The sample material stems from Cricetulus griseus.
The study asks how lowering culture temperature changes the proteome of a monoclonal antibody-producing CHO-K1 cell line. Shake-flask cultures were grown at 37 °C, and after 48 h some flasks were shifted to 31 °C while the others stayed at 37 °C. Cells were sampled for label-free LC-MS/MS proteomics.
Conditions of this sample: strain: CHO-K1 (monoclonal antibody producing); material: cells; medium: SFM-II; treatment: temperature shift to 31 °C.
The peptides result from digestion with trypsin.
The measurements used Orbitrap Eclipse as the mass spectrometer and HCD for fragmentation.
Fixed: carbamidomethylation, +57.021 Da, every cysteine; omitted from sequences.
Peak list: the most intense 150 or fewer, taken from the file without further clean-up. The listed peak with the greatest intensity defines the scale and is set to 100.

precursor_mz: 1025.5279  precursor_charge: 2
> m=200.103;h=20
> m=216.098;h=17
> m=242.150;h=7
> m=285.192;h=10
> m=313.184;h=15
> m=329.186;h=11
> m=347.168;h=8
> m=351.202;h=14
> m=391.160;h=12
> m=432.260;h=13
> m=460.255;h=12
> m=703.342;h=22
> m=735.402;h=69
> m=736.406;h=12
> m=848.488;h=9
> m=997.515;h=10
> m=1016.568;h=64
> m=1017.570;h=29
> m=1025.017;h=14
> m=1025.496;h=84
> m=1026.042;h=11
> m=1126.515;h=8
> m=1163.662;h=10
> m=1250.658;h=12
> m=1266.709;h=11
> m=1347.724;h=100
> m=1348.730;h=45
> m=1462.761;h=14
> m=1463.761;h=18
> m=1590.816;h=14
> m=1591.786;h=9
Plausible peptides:
* AGALFQDPSFPALPSSLGFK | 0.99
PTMs: none; Formula: C97H144N22O27; Calculated mass: 2049.0571 Da; Mass error: -7.7 ppm; Bonds covered: 11 of 19; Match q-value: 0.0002; Precursor neutral mass: 2049.041 Da; Residues the ladder does not order: A1-A3, P11-A12, P14-L17, G18-K20
Interpreted peaks: 351.202 is y3; 735.402 is y7; 848.488 is y8; 1016.568 is y10; 1163.662 is y11; 1250.658 is y12; 1347.724 is y13; 1462.761 is y14; 1590.816 is y15; 200.103 is b3; 313.184 is b4; 460.255 is b5; 703.342 is b7; 285.192 is a4; 432.260 is a5; 242.150 is int(GAL); 391.160 is int(FQD); 736.406 is y7 13C; 1017.570 is y10 13C; 1348.730 is y13 13C; 1463.761 is y14 13C